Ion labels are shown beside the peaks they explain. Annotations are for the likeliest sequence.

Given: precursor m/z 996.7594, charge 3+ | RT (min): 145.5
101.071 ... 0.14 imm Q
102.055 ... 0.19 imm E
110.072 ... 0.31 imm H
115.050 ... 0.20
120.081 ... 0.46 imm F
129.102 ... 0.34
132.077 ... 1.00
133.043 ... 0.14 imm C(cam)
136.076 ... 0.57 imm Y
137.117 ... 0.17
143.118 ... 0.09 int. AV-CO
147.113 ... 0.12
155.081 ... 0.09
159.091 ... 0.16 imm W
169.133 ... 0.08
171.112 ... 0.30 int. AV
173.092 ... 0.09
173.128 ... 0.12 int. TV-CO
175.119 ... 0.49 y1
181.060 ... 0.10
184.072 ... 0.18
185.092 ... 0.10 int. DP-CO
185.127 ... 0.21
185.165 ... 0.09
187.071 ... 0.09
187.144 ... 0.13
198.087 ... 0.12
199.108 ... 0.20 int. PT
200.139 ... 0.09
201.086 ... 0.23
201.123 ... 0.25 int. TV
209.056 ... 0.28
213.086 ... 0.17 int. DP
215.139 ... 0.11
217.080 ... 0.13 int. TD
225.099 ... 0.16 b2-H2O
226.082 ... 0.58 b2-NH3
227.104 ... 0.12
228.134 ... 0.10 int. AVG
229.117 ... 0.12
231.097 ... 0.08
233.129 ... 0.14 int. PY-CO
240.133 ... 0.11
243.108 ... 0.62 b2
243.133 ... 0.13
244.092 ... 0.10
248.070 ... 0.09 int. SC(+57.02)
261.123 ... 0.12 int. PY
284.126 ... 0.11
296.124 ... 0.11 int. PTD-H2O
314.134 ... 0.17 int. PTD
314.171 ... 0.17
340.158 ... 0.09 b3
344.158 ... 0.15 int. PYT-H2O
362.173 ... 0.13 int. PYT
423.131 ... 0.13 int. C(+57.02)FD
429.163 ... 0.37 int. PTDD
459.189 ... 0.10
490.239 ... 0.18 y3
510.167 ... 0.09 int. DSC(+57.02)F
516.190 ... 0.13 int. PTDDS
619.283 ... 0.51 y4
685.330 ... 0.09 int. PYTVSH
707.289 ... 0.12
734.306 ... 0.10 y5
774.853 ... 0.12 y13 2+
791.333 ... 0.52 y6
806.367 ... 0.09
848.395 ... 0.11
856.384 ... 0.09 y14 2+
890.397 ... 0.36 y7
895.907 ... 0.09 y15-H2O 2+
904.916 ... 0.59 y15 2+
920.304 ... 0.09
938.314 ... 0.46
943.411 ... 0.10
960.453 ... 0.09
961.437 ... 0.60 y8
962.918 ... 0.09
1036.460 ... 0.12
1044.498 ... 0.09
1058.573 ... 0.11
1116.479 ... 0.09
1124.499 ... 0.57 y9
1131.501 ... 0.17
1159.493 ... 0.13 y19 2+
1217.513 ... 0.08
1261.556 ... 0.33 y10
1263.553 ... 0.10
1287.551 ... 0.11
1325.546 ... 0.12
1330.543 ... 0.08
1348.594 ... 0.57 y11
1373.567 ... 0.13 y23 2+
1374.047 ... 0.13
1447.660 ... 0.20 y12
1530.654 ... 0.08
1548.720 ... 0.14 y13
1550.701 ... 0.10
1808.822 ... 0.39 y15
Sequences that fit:
1. NQPTDDSC(+57.02)FDPYTVSHYAVGDEWER | 99%
Molecular formula: C129H178N34O47S
Share of listed intensity explained: 64%
Bond coverage: 17 of 24
Protein: Fibronectin (FN1, P02751)
Residues: 2290-2314
Organism: Homo sapiens
Residues whose order the peaks leave open: N1-Q2, T4-D6, S7-D10, W23-E24

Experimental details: Sample organism: Homo sapiens. Recorded for this sample: material: breast tumour tissue (FFPE) spiked with super-SILAC mix. Tandem mass spectra were obtained by HCD.